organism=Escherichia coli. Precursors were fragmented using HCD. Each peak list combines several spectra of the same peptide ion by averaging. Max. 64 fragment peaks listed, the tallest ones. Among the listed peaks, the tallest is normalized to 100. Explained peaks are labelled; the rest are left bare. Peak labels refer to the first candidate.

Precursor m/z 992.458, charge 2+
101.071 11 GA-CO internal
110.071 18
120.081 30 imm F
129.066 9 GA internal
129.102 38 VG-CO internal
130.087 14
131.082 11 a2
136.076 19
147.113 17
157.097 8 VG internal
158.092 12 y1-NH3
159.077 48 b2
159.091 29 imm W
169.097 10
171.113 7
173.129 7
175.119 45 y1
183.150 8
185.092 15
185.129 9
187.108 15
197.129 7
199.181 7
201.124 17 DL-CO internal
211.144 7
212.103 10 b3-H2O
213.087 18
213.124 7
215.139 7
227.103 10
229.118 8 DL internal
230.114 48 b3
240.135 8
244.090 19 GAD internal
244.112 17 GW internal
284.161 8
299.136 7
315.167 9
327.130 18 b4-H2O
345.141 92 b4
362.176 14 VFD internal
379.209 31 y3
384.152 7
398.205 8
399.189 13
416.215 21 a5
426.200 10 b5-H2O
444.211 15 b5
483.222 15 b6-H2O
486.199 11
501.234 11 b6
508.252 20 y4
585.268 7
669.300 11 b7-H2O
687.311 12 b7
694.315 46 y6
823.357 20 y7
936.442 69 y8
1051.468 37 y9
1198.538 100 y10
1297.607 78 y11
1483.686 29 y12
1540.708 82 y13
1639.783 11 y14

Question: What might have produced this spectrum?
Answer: {"TGADVGWVFDLEGEEGFR": 0.99}

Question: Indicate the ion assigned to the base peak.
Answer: The identity of the m/z 1198.538 peak is y10: the last 10 residues (FDLEGEEGFR), charge 1+.

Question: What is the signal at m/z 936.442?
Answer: The signal at m/z 936.442 corresponds to y8, namely the last 8 residues (LEGEEGFR), charge 1+.

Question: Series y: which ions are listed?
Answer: y1, y3, y4, y6, y7, y8, y9, y10, y11, y12, y13 and y14.